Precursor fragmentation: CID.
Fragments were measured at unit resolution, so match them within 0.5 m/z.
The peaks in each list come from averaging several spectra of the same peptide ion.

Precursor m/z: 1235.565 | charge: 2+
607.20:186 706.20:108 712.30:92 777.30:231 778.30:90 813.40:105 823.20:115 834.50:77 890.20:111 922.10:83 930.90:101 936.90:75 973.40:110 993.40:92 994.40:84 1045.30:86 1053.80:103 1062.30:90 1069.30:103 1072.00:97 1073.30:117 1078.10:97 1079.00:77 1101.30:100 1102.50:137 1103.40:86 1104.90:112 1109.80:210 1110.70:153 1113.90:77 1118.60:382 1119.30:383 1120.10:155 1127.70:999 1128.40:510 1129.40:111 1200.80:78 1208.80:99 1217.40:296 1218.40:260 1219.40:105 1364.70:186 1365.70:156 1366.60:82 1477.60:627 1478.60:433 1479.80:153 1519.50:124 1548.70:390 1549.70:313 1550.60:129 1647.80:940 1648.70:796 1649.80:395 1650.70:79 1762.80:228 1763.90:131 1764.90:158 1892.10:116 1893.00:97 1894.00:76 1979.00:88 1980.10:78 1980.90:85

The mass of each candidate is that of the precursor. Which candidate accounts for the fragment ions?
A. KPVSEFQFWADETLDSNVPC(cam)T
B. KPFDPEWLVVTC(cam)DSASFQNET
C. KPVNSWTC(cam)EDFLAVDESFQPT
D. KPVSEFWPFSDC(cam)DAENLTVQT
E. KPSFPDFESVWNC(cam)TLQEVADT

KPVNSWTC(cam)EDFLAVDESFQPT, labeled C. Matching the b and y ions to the spectrum gives 0 for A, 1 for B, 16 for C, 2 for D and 1 for E.

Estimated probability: 99%
Matched peaks:
ion	m/z
y7	823.20
y9	993.40
b6	712.30
b7	813.40
b8	973.40
b9	1102.50
b10	1217.40
b11	1364.70
b12	1477.60
b13	1548.70
b14	1647.80
b15	1762.80
b17	1979.00
b19²⁺	1127.70
b9 13C	1103.40
b10 13C	1218.40
b11 13C	1365.70
b12 13C	1478.60
b13 13C	1549.70
b14 13C	1648.70
b15 13C	1763.90
b17 13C	1980.10